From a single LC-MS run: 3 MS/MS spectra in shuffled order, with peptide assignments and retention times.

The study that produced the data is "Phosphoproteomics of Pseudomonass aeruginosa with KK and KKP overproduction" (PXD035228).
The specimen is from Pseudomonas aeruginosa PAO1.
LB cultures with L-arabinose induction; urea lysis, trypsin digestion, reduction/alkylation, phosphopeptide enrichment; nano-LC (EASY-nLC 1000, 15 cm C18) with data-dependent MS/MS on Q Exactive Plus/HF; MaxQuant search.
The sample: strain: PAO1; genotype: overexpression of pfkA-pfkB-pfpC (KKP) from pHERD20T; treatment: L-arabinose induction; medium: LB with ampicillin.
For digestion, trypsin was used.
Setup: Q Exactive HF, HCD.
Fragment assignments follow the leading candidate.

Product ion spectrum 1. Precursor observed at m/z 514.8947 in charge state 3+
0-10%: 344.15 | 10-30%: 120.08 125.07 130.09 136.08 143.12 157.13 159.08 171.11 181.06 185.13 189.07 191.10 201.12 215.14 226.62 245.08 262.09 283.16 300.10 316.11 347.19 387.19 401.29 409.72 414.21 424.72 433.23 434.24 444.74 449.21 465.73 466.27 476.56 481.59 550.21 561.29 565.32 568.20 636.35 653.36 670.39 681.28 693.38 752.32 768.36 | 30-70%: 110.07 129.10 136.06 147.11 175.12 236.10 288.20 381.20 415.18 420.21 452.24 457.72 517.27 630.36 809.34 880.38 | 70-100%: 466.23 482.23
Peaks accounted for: y_1 +R = 175.12, y_4 +AHS[+79.9663] = 550.21, b_5 = 568.20, b_6 +L = 681.28, b_7 +A = 752.32, b_8 +G = 809.34, b_9 +A = 880.38, y_3-H3PO4 = 381.20, y_3-H3PO4 2+ = 191.10, y_4-H3PO4 = 452.24, y_4-H3PO4 2+ = 226.62, y_5-H3PO4 = 565.32, y_5-H3PO4 2+ = 283.16, y_7-H3PO4 = 693.38, y_7-H3PO4 2+ = 347.19, y_11-H3PO4 2+ = 561.29, a_2 = 159.08, parent-H3PO4 3+ = 482.23, immonium H = 110.07
Rank 1: DAHDELAGALAHS[+79.9663]R [confident]
RT: 41.0 min

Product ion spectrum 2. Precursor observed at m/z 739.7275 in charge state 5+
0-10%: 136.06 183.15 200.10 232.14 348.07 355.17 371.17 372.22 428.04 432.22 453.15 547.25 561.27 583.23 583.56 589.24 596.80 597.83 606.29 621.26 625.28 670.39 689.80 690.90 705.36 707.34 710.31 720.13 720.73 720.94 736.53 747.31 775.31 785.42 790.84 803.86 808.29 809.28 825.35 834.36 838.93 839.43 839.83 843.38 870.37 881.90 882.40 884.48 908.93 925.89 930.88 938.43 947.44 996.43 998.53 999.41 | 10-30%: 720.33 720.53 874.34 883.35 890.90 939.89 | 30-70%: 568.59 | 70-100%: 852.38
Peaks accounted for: y_2 +GR = 232.14, y_4 +AE = 432.22, y_5 +D = 547.25, y_7 2+ +GH = 371.17, y_8 +E = 870.37, y_9 +E = 999.41, y_11 2+ +HI = 625.28, y_12 2+ +E = 689.80, y_13 2+ +D = 747.31, y_14 2+ +I = 803.86, y_15 2+ +P = 852.38, y_15 3+ = 568.59, y_16 2+ +L = 908.93, y_16 3+ = 606.29, b_3 +S[+79.9663]ER = 453.15, b_6 +PEE = 808.29, b_13 2+ = 775.31, b_14 2+ +E = 839.83, b_15 2+ +S = 883.35, b_15 3+ = 589.24, b_16 2+ +L = 939.89, b_17 2+ +L = 996.43, y_15-H2O 2+ = 843.38, b_3-H3PO4 = 355.17, b_6-H3PO4 = 710.31, b_14-H3PO4 2+ = 790.84, b_15-H3PO4 2+ = 834.36, b_15-H2O 2+ = 874.34, b_16-H3PO4 2+ = 890.90, b_16-H2O 2+ = 930.88, b_17-H3PO4 2+ = 947.44, parent-H3PO4 5+ = 720.13, PIDEHI internal = 705.36, parent-H3PO4 5+ iso1 = 720.33, parent-H3PO4 5+ iso2 = 720.53, parent-H3PO4 5+ iso3 = 720.73
Rank 1: S[+79.9663]ERPEEPNKASDEESLLPIDEHIEEGHDAEGR [confident]
RT: 59.9 min

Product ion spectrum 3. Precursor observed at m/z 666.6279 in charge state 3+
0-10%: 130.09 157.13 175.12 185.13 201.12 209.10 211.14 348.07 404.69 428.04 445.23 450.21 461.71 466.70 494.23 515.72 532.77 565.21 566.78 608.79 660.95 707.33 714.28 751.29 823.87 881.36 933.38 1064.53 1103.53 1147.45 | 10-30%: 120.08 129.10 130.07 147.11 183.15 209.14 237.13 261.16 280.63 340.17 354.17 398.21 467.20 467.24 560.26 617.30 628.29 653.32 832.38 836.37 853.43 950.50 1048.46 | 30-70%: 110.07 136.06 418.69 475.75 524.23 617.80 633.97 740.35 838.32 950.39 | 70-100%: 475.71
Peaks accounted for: y_1 +K = 147.11, y_2 +N = 261.16, y_3 +H = 398.21, y_4 +S[+79.9663] = 565.21, y_5 +W = 751.29, y_6 +S = 838.32, y_8 +PL = 1048.46, b_2 +HV = 237.13, b_4 +AH = 445.23, b_5 +D = 560.26, b_5 2+ = 280.63, b_6 +F = 707.33, b_6 2+ = 354.17, b_7 +E = 836.37, b_7 2+ = 418.69, b_8 2+ +N = 475.71, b_9 2+ +P = 524.23, y_1-H2O = 129.10, y_1-NH3 = 130.09, y_4-H3PO4 = 467.24, y_5-H3PO4 = 653.32, y_6-H3PO4 = 740.35, y_7-H3PO4 = 853.43, y_8-H3PO4 2+ = 475.75, y_9-H3PO4 = 1064.53, y_9-H3PO4 2+ = 532.77, y_14-H3PO4 2+ = 832.38, b_8-NH3 = 933.38, b_8-H2O 2+ = 466.70, b_8-NH3 2+ = 467.20, b_9-NH3 2+ = 515.72, a_2 = 209.14, parent-H3PO4 3+ = 633.97, parent-NH3 3+ = 660.95, PL-CO internal = 183.15, LS internal = 201.12, AH internal = 209.10, PL internal = 211.14, immonium H = 110.07, immonium F = 120.08
Rank 1: HVAHDFENPLSWS[+79.9663]HNK [confident]
RT: 53.8 min